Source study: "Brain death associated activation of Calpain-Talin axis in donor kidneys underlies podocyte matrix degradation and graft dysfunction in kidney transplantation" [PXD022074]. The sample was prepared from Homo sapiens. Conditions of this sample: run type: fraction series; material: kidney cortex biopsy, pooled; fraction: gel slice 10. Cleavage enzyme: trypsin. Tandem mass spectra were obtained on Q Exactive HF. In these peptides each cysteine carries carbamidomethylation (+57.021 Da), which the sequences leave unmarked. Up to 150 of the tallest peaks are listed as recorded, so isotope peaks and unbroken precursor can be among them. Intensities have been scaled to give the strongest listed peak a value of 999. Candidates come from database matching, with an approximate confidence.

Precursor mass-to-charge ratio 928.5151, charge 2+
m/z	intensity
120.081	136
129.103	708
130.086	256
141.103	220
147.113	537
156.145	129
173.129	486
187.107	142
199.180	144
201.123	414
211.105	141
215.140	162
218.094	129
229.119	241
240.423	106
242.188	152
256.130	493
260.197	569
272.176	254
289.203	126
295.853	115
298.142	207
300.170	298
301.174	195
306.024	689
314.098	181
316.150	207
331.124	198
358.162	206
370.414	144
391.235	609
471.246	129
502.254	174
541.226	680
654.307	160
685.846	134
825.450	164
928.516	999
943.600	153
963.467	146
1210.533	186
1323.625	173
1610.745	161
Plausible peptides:
1) [Gln->pyro-Glu]-QVSQDLMQKLESLILK (prob. 99%)
Modifications: cyclisation to pyroglutamate on the N-terminus; Formula: C82H142N20O26S; Calculated mass: 1855.0125 Da; Precursor error: +1.7 ppm; Explained intensity: 41%; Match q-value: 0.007; Protein's organism: Homo sapiens; Precursor neutral mass: 1855.016 Da; Stretches of unproven order: Q1-V2, Q4-D5, M7-Q8, K9-S12
Matched peaks: 129.103 [y1-H2O], 130.086 [y1-NH3], 147.113 [y1], 211.105 [b2], 242.188 [y2-H2O], 260.197 [y2], 298.142 [b3], 331.124 [int. SQD], 541.226 [b5], 654.307 [b6], 685.846 [b12(2+)], 928.516 [prec(2+)], 943.600 [y8]